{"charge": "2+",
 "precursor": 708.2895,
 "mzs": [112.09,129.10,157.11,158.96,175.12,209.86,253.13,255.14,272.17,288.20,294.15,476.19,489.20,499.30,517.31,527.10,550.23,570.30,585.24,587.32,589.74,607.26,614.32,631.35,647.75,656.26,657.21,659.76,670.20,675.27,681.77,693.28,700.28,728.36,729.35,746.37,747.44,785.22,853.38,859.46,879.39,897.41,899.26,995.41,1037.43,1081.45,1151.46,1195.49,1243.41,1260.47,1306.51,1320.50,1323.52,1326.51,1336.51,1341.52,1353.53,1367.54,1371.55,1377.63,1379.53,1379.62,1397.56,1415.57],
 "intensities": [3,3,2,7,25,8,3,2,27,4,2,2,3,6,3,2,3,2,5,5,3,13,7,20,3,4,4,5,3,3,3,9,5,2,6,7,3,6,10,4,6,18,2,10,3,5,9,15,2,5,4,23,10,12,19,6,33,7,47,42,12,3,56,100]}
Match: unidentified

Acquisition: The sample material stems from Candidatus Nitrosocaldus cavascurensis. Recorded for this sample: material: cell membrane fraction; medium: freshwater medium with 1 mM ammonium chloride and 1 mM pyruvate; setting: bioreactor batch culture at 68 °C, pH 7.0; extract: n-dodecyl-beta-D-maltoside solubilized membrane proteins, blue-native PAGE gel bands. Cleavage enzyme: trypsin. MS/MS acquired on Q Exactive HF. These are deconvoluted peaks, so an ion of higher charge, the precursor included, can appear at its 1+ m/z.